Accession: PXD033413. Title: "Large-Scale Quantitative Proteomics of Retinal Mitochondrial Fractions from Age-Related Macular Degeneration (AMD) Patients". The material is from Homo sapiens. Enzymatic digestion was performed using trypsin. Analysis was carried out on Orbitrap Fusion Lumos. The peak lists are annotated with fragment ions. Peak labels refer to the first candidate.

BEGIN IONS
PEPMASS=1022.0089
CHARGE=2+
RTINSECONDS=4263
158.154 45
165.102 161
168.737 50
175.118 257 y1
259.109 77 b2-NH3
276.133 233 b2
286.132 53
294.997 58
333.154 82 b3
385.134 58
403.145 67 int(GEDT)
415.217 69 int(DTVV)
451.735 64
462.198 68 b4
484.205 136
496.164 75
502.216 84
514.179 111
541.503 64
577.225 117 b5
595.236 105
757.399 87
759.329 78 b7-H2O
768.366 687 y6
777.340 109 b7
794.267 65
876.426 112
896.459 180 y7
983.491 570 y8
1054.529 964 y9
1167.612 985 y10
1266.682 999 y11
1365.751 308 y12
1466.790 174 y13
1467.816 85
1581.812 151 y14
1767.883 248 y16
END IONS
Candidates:
  FQGEDTVVIASKPYAFDR - confident
Molecular formula: C93H139N23O29 | Monoisotopic mass: 2042.0109 Da | Precursor mass error: -3.7 ppm | Intensity explained: 82% | Neutral mass: 2042.003 Da